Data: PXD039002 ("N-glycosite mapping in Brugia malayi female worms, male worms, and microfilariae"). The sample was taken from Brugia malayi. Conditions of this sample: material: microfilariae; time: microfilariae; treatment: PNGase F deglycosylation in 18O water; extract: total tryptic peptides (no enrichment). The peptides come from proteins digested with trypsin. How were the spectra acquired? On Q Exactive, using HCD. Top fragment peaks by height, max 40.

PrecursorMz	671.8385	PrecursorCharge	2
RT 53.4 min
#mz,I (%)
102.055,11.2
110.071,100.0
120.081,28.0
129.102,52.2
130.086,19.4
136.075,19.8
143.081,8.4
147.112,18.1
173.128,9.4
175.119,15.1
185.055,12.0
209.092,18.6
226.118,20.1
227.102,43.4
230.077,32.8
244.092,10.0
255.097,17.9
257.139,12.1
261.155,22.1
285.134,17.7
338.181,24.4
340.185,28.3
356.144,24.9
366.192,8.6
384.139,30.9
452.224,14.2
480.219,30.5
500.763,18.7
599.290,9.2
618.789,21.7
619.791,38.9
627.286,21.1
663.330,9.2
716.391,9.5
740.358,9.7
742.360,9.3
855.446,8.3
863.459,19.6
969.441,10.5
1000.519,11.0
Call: DNLHFVNELNK
Estimated confidence: 0.99
Other contenders: none found
Formula: C59H91N17O19
Source protein: Uncharacterized protein (Bm12386, A0A4E9F1V6)
Organism: Brugia malayi
Identified fragments: immonium H 110.07; y1-H2O 129.10; b2 230.08; b4 480.22; immonium F 120.08; y2 261.16; b5 627.29; y7 863.46; y1-NH3 130.09; y8²⁺ 500.76; y1 147.11; int. HF 285.13; a4 452.22; int. HF-CO 257.14; immonium E 102.06; y8 1000.52; b8 969.44; int. NE 244.09; y6 716.39; a5 599.29; parent-NH3²⁺ 663.33